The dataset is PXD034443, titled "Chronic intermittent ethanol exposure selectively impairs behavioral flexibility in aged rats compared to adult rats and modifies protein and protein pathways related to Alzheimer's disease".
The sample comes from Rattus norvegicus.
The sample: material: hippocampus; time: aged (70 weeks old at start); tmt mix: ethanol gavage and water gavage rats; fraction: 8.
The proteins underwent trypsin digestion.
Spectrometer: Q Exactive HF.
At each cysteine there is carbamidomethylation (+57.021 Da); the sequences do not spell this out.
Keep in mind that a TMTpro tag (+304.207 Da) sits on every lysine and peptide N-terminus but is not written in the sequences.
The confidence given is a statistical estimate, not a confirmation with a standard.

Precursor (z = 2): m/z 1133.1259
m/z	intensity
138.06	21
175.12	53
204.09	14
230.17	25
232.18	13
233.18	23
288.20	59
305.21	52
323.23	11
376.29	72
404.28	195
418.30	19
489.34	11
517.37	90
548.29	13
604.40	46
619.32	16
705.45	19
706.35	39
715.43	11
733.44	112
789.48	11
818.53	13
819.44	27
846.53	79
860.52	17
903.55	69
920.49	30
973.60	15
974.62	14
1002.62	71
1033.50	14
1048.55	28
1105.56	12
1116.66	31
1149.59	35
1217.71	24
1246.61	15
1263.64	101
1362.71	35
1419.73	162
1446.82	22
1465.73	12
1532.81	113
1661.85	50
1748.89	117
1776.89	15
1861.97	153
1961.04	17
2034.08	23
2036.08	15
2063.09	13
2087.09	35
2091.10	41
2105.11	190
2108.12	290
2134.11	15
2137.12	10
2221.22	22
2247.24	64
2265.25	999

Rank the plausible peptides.
VLSELGVNTQTLSAMEIR (99%)

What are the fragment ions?
y1: 175.12
y2: 288.20
whole tag: 305.21
a1: 376.29
b1: 404.28
b2: 517.37
y4: 548.29
b3: 604.40
y5: 619.32
a4: 705.45
y6: 706.35
b4-H2O: 715.43
b4: 733.44
a5: 818.53
y7: 819.44
b5: 846.53
b6: 903.55
y8: 920.49
a7: 974.62
b7: 1002.62
y9: 1048.55
b8: 1116.66
y10: 1149.59
b9: 1217.71
y11-NH3: 1246.61
y11: 1263.64
y12: 1362.71
y13: 1419.73
b11: 1446.82
y14: 1532.81
y15: 1661.85
y16: 1748.89
y17: 1861.97
b16-NH3: 1961.04
parent: 2265.25

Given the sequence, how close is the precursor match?
Referenced to the computed m/z of 1133.1258, the error is +0.1 ppm.